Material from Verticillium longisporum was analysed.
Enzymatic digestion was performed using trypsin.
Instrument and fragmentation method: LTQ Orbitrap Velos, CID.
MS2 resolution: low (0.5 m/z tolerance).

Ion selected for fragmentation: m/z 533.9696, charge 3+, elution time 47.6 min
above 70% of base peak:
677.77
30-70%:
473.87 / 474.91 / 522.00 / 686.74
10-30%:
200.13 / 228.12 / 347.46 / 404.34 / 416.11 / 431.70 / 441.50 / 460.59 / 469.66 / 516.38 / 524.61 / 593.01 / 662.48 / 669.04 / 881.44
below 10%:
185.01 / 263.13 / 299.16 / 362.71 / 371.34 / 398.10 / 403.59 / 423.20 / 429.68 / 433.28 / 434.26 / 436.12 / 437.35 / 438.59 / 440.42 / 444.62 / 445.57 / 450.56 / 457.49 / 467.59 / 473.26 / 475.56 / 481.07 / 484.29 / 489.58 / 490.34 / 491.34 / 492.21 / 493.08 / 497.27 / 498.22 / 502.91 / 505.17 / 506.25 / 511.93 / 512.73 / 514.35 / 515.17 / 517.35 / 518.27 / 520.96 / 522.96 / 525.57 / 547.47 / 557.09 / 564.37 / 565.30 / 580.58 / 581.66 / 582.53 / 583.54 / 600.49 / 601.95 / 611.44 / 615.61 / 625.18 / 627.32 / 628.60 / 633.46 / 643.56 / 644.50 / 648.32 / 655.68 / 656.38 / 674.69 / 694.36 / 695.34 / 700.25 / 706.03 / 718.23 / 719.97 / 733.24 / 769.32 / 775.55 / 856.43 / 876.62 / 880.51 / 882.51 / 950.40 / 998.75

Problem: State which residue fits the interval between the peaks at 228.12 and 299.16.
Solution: The match is alanine (A): gap 71.04, residue mass 71.04.

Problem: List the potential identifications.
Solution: NIAVPAGTTLDLSSLK [0.99]

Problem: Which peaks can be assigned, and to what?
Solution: 347.46: y3; 434.26: y4; 547.47: y5; 662.48: y6; 775.55: y7; 876.62: y8; 686.74: y14++; 228.12: b2; 299.16: b3; 469.66: b10++; 627.32: b13++; 593.01: y12-H2O++; 404.34: b9-H2O++; 200.13: a2

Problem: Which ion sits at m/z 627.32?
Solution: The peak at m/z 627.32 is b13++: the first 13 residues (NIAVPAGTTLDLS), charge 2+.

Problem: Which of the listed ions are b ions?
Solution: b2, b3, b10 and b13.

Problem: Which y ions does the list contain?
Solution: y3, y4, y5, y6, y7, y8 and y14.